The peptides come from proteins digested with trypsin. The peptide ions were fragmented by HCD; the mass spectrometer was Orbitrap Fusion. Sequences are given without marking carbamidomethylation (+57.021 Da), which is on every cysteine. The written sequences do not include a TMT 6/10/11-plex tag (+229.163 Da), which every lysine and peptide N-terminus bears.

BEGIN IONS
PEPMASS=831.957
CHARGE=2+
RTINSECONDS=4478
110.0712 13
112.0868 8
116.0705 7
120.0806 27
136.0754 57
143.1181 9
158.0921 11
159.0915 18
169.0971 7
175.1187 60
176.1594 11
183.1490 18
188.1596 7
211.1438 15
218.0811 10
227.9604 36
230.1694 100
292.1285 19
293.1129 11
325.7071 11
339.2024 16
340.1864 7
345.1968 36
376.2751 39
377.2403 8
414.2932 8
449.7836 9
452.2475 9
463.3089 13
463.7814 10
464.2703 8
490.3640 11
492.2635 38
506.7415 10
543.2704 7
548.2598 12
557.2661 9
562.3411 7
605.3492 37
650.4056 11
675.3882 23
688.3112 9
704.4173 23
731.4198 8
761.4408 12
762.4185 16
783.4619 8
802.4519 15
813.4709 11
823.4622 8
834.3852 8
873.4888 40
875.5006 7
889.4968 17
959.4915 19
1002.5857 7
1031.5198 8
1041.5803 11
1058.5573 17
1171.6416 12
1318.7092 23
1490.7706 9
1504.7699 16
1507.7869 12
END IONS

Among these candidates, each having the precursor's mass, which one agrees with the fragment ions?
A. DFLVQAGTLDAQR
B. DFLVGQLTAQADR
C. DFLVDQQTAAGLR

Answer: B
Matched b and y ion counts: 9 for A, 12 for B and 9 for C.

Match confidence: confident
Peak annotations: 230.1694 (whole tag); 175.1187 (y1); 492.2635 (b2); 605.3492 (b3); 345.1968 (b1); 120.0806 (imm. F); 704.4173 (b4); 1318.7092 (y12); 959.4915 (y9); 1058.5573 (y10); 889.4968 (b6); 1171.6416 (y11); 761.4408 (b5); 158.0921 (y1-NH3); 464.2703 (a2); 112.0868 (imm. R-NH3); 1002.5857 (b7)